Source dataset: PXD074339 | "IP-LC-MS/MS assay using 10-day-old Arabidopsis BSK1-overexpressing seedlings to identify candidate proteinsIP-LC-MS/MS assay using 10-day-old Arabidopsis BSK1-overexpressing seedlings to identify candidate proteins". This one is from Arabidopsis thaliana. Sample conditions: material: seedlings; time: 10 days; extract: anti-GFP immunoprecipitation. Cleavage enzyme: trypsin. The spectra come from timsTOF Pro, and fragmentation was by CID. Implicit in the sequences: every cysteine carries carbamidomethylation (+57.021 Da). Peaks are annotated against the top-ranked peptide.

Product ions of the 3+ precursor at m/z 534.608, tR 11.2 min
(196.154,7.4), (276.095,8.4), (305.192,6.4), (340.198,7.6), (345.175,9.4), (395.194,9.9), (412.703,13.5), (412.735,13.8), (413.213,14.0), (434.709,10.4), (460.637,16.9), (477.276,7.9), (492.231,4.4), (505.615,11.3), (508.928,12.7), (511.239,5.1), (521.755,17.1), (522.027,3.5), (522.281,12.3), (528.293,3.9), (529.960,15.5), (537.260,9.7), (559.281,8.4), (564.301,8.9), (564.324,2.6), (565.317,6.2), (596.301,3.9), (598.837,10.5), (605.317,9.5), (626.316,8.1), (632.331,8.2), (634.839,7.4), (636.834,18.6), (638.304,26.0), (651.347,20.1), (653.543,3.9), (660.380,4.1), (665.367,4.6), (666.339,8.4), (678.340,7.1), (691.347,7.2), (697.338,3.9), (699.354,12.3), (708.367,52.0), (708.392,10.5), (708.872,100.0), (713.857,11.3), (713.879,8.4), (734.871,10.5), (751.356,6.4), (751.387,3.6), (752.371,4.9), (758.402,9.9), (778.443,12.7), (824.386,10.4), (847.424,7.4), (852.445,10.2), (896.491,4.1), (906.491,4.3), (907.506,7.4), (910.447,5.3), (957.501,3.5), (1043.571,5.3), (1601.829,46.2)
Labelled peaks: 477.276 -> y5, 564.301 -> y6 +S, 778.443 -> y8 +LT, 906.491 -> y9 +Q, 1043.571 -> y10 +H, 522.281 -> y10(2+), 708.367 -> y13(2+) +DEK, 559.281 -> b5, 824.386 -> b7 +HQ, 412.703 -> b7(2+), 699.354 -> y13-H2O(2+), 678.340 -> b6-H2O, 1601.829 -> p
Hits:
#1 SVDEKHQLTSTASAK, probability 0.90
Molecular formula: C66H112N20O26 | Calculated monoisotopic mass: 1600.8057 Da | Share of listed intensity explained: 27% | Bonds covered: 6 of 14 | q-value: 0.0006 | Order not fixed by the main ion series: S1-V2, D3-K5, L8-T9, T11-K15